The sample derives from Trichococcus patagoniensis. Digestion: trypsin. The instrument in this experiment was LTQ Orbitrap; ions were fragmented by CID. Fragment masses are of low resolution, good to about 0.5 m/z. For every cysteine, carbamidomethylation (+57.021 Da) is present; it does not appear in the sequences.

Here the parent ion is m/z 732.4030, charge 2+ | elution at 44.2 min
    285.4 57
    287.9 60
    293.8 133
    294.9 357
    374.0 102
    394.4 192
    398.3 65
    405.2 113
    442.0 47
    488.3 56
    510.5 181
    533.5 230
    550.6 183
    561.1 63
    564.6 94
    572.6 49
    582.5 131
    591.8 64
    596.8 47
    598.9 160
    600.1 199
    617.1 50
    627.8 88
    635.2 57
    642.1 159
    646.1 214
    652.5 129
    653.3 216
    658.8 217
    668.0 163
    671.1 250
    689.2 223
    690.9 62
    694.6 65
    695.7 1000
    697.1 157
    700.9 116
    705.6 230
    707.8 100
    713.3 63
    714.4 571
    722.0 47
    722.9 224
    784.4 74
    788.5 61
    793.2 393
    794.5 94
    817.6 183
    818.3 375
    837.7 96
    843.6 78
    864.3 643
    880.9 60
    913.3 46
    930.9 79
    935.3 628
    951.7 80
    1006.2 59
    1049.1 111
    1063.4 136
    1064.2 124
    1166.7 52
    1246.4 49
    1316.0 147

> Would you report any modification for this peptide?
Modifications to report: none.

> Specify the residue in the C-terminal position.
Lysine (K).

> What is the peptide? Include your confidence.
GTELGAAAFIPFAAK
Certainty: very high, 99%
Also possible: none in contention

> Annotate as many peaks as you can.
y8 (864.3) | y9 (935.3) | y7 (793.2) | b9 (818.3) | b8 (671.1) | y13++ or b8-H2O (653.3) | y6 (646.1) | b7 (600.1) | y11 (1063.4) | b3 (287.9) | b13 (1246.4) | b10-H2O (913.3)

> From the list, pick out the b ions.
b3, b7, b8, b9 and b13.

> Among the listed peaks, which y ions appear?
y6, y7, y8, y9 and y11.

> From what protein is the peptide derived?
Ribosomal RNA small subunit methyltransferase E (C8U37_10948, A0A2T5IKD4), residues 99 to 113.

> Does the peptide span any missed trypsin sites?
No site was missed.